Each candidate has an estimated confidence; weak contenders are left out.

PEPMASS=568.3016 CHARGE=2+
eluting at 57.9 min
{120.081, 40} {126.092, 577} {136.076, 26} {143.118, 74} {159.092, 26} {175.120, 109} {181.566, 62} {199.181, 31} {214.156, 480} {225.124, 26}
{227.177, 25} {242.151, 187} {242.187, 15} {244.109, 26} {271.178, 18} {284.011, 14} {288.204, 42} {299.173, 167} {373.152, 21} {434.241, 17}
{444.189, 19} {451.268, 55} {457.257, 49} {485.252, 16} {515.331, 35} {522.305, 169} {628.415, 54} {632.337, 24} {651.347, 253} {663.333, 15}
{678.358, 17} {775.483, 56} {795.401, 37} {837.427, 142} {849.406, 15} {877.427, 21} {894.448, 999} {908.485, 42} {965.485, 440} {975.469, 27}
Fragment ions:
- 126.092: imm K(ac)-NH3
- 136.076: imm Y
- 143.118: a1
- 159.092: imm W
- 175.120: y1
- 214.156: a2
- 225.124: b2-NH3
- 242.151: b2
- 244.109: int GW
- 271.178: a3
- 288.204: y2
- 299.173: b3
- 373.152: int GWE
- 434.241: y3-NH3
- 444.189: int AGWE
- 451.268: y3
- 457.257: a4
- 485.252: b4
- 522.305: y4
- 651.347: y5
- 837.427: y6
- 877.427: y7-NH3
- 894.448: y7
- 965.485: y8
Top candidate: K[Acetyl]AGWEAYLR 0.98
PTMs: acetylation on K1
Monoisotopic mass: 1134.5822 Da
Mass error: +5.7 ppm
Bonds covered: 8 of 8
From protein: Orotidine 5'-phosphate decarboxylase (URA3, P03962)
Protein's organism: Saccharomyces cerevisiae
Observed mass: 1134.589 Da
Order taken from the database: none

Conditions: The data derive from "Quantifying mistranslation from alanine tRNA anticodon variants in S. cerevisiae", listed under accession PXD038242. The sample was sourced from Saccharomyces cerevisiae. The sample: material: cells; medium: medium lacking leucine and uracil. The proteins underwent trypsin digestion. Precursors were fragmented using HCD; instrument: Orbitrap Eclipse.